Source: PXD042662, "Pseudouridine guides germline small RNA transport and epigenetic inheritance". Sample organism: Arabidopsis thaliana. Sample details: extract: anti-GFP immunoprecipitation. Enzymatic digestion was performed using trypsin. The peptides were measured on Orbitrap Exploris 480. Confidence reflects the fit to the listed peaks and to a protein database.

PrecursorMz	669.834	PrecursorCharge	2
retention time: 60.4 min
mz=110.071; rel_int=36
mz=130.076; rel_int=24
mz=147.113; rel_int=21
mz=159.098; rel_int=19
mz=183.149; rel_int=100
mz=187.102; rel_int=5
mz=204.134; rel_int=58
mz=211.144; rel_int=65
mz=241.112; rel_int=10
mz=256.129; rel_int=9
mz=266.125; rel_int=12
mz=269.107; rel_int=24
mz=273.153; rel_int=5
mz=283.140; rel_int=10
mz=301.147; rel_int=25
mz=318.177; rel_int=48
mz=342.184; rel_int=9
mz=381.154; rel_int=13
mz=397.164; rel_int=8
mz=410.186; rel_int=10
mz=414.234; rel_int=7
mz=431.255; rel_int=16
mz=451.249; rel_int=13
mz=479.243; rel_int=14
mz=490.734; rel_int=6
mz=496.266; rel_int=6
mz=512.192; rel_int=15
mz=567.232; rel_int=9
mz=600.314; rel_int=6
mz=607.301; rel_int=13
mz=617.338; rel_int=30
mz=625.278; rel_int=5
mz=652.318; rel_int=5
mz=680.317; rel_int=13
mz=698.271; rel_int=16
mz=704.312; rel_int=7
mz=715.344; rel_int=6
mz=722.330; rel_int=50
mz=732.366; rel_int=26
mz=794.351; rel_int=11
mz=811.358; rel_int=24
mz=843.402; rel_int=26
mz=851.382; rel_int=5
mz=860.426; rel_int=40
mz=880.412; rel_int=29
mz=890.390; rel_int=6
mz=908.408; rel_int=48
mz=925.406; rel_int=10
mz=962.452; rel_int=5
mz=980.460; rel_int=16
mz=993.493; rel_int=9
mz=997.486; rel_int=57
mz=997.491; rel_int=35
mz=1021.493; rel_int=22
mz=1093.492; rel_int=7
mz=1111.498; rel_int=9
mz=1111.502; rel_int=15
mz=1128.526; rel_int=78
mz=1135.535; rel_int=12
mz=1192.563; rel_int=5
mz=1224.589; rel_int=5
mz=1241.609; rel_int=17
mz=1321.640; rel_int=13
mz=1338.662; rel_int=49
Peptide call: PIMHQDWLNGK (confidence 99%)
Modifications: none | Molecular formula: C60H91N17O16S | Monoisotopic mass: 1337.6550 Da | Explained intensity: 80% | Backbone bonds with an ion: 10 of 10 | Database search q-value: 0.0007 | Precursor neutral mass: 1337.653 Da | Cleavage: one end was not made by the enzyme
Matched peaks:
147.113	y1
204.134	y2
318.177	y3
617.338	y5
732.366	y6
860.426	y7
997.486	y8
1128.526	y9
1241.609	y10
211.144	b2
342.184	b3
479.243	b4
607.301	b5
722.330	b6
908.408	b7
1021.493	b8
1135.535	b9
1192.563	b10
301.147	y3-NH3
414.234	y4-NH3
600.314	y5-NH3
715.344	y6-NH3
843.402	y7-NH3
980.460	y8-NH3
490.734	y8-NH3++
1111.498	y9-NH3
1224.589	y10-NH3
704.312	b6-H2O
890.390	b7-H2O
183.149	a2
451.249	a4
880.412	a7
993.493	a8
1338.662	parent
241.112	int(MH-CO)
266.125	int(HQ)
269.107	int(MH)
381.154	int(HQD)
397.164	int(MHQ)
512.192	int(MHQD)
567.232	int(HQDW)
110.071	imm(H)